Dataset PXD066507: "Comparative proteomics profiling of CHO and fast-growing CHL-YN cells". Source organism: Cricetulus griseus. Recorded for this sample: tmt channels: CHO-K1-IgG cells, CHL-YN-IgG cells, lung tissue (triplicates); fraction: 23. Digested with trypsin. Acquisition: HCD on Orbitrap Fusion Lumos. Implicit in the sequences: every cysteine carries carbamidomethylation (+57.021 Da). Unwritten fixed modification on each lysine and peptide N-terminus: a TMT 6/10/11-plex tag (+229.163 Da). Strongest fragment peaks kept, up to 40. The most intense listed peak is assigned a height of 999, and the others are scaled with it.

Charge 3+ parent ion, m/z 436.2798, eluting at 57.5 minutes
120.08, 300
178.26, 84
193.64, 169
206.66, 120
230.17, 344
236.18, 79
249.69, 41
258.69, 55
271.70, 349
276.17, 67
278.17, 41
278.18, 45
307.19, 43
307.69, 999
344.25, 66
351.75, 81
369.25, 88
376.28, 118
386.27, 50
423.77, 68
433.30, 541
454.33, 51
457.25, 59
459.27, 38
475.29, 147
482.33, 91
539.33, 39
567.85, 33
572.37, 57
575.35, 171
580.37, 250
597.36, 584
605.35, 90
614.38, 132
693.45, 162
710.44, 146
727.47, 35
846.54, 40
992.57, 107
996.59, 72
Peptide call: RIDLFGK
Match confidence: secure, 99%
Mods: only the fixed ones | Calculated monoisotopic mass: 1305.8175 Da | Precursor error: +0.1 ppm | Intensity explained: 65% | Bonds covered: 5 of 6 | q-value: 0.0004 | Stretches of unproven order: I2-D3
Annotation:
* 120.08 = Imm-F
* 193.64 = b1^2+
* 230.17 = whole tag
* 307.69 = b3^2+
* 376.28 = y1
* 386.27 = b1
* 433.30 = y2
* 482.33 = b2-NH3
* 580.37 = y3
* 597.36 = b3-NH3
* 614.38 = b3
* 693.45 = y4
* 710.44 = b4-NH3
* 727.47 = b4